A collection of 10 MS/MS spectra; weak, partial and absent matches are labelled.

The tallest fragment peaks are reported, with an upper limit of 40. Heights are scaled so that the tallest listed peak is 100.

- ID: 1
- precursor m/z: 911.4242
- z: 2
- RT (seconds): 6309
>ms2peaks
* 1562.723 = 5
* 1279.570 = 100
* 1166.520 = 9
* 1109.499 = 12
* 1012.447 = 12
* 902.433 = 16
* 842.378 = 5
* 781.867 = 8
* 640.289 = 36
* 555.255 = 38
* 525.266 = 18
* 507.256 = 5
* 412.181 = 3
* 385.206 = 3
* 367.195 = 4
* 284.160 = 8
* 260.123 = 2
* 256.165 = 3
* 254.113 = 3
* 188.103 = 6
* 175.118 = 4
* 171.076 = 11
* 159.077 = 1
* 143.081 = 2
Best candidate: TGTP(+15.99)GLP(+15.99)GPP(+15.99)GPMGPP(+15.99)GDR
Probability correct: 30%
Measured neutral mass: 1820.834 Da
Annotation: 175.12 is y1; 842.38 is y8; 1012.45 is y10; 1109.50 is y11; 555.26 is y11++; 1166.52 is y12; 1279.57 is y13; 640.29 is y13++; 1562.72 is y16; 781.87 is y16++; 159.08 is b2; 260.12 is b3; 412.18 is b5-H2O; 525.27 is b6-H2O; 143.08 is int. P(+15.99)G-CO; 171.08 is int. P(+15.99)G; 284.16 is int. P(+15.99)GL; 385.21 is int. TP(+15.99)GL

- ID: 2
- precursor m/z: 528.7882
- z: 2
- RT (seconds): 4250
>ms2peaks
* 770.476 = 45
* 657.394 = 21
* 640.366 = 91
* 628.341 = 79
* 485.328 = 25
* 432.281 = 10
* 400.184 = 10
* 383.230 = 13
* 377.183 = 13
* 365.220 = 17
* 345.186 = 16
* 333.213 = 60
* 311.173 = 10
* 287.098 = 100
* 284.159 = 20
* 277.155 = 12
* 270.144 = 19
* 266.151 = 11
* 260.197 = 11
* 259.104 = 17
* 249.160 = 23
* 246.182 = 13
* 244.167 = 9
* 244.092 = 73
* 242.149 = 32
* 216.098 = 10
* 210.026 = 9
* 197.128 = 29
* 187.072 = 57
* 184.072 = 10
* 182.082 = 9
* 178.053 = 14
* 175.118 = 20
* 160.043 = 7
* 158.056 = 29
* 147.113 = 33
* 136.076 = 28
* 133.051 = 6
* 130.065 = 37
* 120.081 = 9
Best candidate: (+43.01)-GGEIQPVSVK
Probability correct: 85%
Formula: C45H77N13O16 | Precursor error: +0.7 ppm | Intensity explained: 56% | Measured neutral mass: 1055.562 Da
Annotation: 147.11 is y1; 246.18 is y2; 333.21 is y3; 432.28 is y4; 657.39 is y6; 770.48 is y7; 158.06 is b2; 287.10 is b3; 400.18 is b4; 640.37 is y6-NH3; 259.10 is a3; 187.07 is int. GE; 197.13 is int. PV; 242.15 is int. IQ; 266.15 is int. PVS-H2O; 284.16 is int. PVS; 383.23 is int. PVSV

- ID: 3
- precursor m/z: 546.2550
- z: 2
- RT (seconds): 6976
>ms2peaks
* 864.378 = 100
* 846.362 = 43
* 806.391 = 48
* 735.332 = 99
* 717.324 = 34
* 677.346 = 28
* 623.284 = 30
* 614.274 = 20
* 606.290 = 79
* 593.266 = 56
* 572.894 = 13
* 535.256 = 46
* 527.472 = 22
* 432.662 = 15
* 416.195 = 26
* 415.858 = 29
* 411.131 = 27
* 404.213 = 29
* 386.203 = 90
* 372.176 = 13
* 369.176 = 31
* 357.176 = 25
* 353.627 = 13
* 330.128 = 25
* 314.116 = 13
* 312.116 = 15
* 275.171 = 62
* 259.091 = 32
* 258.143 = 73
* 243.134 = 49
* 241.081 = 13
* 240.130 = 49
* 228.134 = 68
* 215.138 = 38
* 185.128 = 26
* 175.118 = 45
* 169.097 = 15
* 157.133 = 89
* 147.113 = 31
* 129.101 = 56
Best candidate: (+43.01)-ALEEAMEQK
Probability correct: 85%
Formula: C44H74N12O18S | Precursor error: -0.9 ppm | Intensity explained: 63% | Measured neutral mass: 1090.495 Da
Annotation: 147.11 is y1; 275.17 is y2; 404.21 is y3; 535.26 is y4; 606.29 is y5; 735.33 is y6; 864.38 is y7; 228.13 is b2; 357.18 is b3; 129.10 is y1-H2O; 258.14 is y2-NH3; 386.20 is y3-H2O; 717.32 is y6-H2O; 846.36 is y7-H2O; 215.14 is int. LE-CO; 241.08 is int. EE-H2O; 243.13 is int. LE; 259.09 is int. EE; 312.12 is int. EEA-H2O; 330.13 is int. EEA; 372.18 is int. LEE

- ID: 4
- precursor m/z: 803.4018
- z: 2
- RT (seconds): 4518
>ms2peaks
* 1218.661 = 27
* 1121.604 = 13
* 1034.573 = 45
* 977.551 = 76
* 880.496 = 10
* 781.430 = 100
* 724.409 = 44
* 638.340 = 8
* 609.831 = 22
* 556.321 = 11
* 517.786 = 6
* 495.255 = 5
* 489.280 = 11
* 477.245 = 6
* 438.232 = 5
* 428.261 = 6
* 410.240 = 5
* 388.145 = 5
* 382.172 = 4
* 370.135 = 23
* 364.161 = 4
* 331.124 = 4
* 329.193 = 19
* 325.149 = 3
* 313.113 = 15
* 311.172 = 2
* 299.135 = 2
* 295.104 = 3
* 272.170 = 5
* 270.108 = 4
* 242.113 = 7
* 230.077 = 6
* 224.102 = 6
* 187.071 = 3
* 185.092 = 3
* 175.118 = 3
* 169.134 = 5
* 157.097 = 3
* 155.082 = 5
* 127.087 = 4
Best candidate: (+43.01)-GETGPSGPVGPAGAVGPR
Probability correct: 75%
Measured neutral mass: 1604.789 Da
Annotation: 175.12 is y1; 272.17 is y2; 329.19 is y3; 428.26 is y4; 556.32 is y6; 724.41 is y8; 781.43 is y9; 880.50 is y10; 977.55 is y11; 489.28 is y11++; 1034.57 is y12; 517.79 is y12++; 1121.60 is y13; 1218.66 is y14; 609.83 is y14++; 638.34 is y15++; 230.08 is b2; 331.12 is b3; 388.15 is b4; 313.11 is b3-H2O; 370.14 is b4-H2O; 127.09 is int. GP-CO; 155.08 is int. GP; 157.10 is int. VG; 185.09 is int. PS; 224.10 is int. GPS-H2O; 242.11 is int. GPS; 299.14 is int. GPSG; 311.17 is int. GPVG; 438.23 is int. PSGPV; 495.26 is int. PSGPVG

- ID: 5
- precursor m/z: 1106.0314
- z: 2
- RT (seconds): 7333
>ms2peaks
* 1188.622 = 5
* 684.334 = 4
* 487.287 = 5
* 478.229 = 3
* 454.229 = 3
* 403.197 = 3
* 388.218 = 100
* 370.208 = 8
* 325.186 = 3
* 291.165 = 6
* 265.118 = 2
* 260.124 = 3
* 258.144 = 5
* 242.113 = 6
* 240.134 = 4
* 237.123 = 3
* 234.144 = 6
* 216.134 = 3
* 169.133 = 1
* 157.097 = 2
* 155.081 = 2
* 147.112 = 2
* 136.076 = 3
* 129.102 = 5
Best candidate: (+43.01)-ITYGETGGNSPVQEFTVPGSK
Probability correct: 40%
Measured neutral mass: 2210.048 Da
Annotation: 147.11 is y1; 234.14 is y2; 291.17 is y3; 388.22 is y4; 487.29 is y5; 1188.62 is y11; 157.10 is b1; 258.14 is b2; 478.23 is b4; 216.13 is y2-H2O; 370.21 is y4-H2O; 240.13 is b2-H2O; 403.20 is b3-H2O; 129.10 is a1; 155.08 is int. PG; 237.12 is int. TY-CO; 242.11 is int. PGS; 265.12 is int. TY; 325.19 is int. PVQ; 454.23 is int. PVQE; 136.08 is imm Y

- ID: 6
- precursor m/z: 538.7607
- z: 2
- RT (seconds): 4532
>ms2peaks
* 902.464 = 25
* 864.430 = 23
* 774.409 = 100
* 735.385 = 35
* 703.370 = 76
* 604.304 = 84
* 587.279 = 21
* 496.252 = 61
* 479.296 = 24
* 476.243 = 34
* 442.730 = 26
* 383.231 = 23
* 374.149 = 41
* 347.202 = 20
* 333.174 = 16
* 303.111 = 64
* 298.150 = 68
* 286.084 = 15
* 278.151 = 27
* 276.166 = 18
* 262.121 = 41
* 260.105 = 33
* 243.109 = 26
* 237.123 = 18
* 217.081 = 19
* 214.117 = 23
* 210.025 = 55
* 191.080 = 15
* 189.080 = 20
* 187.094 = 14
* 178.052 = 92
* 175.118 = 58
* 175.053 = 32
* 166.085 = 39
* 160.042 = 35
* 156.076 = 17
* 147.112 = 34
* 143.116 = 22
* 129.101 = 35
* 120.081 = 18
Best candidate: (+43.01)-MQAVQEATR
Probability correct: 85%
Formula: C42H73N15O16S | Precursor error: -1.1 ppm | Intensity explained: 42% | Measured neutral mass: 1075.507 Da
Annotation: 175.12 is y1; 276.17 is y2; 347.20 is y3; 476.24 is y4; 604.30 is y5; 703.37 is y6; 774.41 is y7; 902.46 is y8; 175.05 is b1; 303.11 is b2; 374.15 is b3; 587.28 is y5-NH3; 442.73 is y8-H2O++; 286.08 is b2-NH3

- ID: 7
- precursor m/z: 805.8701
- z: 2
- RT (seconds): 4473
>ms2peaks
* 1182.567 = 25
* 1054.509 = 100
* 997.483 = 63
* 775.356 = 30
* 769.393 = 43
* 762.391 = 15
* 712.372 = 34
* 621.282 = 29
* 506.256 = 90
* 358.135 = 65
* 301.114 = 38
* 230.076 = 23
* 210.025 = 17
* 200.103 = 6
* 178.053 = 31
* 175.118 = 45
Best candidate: (+43.01)-GEAGAQGPMGPSGPAGAR
Probability correct: 85%
Formula: C64H103N23O24S | Precursor error: -0.7 ppm | Intensity explained: 68% | Measured neutral mass: 1609.726 Da
Annotation: 175.12 is y1; 712.37 is y8; 769.39 is y9; 997.48 is y11; 1054.51 is y12; 1182.57 is y13; 230.08 is b2; 301.11 is b3; 358.14 is b4; 200.10 is int. AQ

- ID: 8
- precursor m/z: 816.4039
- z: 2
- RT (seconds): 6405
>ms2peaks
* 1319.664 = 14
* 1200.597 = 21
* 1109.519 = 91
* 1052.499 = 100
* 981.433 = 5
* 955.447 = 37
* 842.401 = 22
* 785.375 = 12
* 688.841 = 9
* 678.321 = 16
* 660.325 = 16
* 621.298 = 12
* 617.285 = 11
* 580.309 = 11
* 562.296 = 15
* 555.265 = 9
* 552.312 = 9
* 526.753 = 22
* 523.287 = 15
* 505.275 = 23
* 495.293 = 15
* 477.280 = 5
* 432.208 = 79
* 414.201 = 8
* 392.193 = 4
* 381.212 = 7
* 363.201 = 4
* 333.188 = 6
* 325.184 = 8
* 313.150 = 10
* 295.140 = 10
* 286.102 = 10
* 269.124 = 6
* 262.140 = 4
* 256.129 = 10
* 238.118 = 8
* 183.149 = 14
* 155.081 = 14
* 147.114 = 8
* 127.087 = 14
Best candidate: GPTGPIGPP(+15.99)GPAGQP(+15.99)GDK
Probability correct: 75%
Measured neutral mass: 1630.793 Da
Annotation: 147.11 is y1; 262.14 is y2; 432.21 is y4; 617.29 is y6; 785.38 is y8; 842.40 is y9; 955.45 is y10; 1052.50 is y11; 526.75 is y11++; 1109.52 is y12; 555.27 is y12++; 1319.66 is y14; 660.33 is y14++; 688.84 is y15++; 155.08 is b2; 256.13 is b3; 313.15 is b4; 523.29 is b6; 580.31 is b7; 1200.60 is b14; 414.20 is y4-H2O; 238.12 is b3-H2O; 295.14 is b4-H2O; 392.19 is b5-H2O; 505.28 is b6-H2O; 562.30 is b7-H2O; 127.09 is a2; 495.29 is a6; 552.31 is a7; 286.10 is int. P(+15.99)GD; 325.18 is int. GPIG; 381.21 is int. IGPP(+15.99)

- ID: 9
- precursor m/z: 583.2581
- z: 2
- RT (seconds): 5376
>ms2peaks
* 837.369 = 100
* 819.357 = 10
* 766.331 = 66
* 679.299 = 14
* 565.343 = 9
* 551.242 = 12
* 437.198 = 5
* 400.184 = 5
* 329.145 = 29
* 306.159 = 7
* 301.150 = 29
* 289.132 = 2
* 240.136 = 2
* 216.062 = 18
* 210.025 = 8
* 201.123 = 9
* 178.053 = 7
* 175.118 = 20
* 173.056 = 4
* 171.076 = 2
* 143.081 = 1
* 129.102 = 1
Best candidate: (+43.01)-GDIASQNMMR
Probability correct: 90%
Formula: C44H76N16O17S2 | Precursor error: +0.1 ppm | Intensity explained: 88% | Measured neutral mass: 1164.502 Da
Annotation: 175.12 is y1; 306.16 is y2; 437.20 is y3; 551.24 is y4; 679.30 is y5; 766.33 is y6; 837.37 is y7; 216.06 is b2; 329.15 is b3; 400.18 is b4; 289.13 is y2-NH3; 819.36 is y7-H2O; 301.15 is a3

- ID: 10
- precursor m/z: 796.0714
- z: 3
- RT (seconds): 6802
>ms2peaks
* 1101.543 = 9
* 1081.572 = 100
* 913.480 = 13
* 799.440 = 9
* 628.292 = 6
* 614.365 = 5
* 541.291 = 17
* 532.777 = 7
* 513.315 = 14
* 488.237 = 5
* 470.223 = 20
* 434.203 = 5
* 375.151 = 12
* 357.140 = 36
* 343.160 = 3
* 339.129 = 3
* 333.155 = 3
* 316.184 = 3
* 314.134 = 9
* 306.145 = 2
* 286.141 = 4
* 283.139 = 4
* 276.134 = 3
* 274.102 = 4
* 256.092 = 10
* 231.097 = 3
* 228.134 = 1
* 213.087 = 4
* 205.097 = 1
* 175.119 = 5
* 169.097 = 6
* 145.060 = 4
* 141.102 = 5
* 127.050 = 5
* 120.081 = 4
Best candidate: (+43.01)-TETITGFQVDAVPANGQTPIQR
Probability correct: 40%
Measured neutral mass: 2385.192 Da
Annotation: 175.12 is y1; 513.32 is y4; 614.37 is y5; 799.44 is y7; 913.48 is y8; 1081.57 is y10; 541.29 is y10++; 145.06 is b1; 274.10 is b2; 375.15 is b3; 488.24 is b4; 532.78 is y10-NH3++; 256.09 is b2-H2O; 357.14 is b3-H2O; 470.22 is b4-H2O; 628.29 is b6-H2O; 141.10 is int. PA-CO; 169.10 is int. PA; 205.10 is int. GF; 213.09 is int. ET-H2O; 228.13 is int. QV; 231.10 is int. ET; 276.13 is int. FQ; 283.14 is int. PAN; 286.14 is int. VDA; 306.15 is int. TGF; 316.18 is int. TIT; 333.16 is int. GFQ; 343.16 is int. QVD; 434.20 is int. TGFQ; 120.08 is imm F

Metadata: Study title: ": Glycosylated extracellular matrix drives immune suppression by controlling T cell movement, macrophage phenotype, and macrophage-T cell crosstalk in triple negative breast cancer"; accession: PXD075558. The sample originates from Homo sapiens. The peptides result from digestion with trypsin. Note that the instrument was Q Exactive.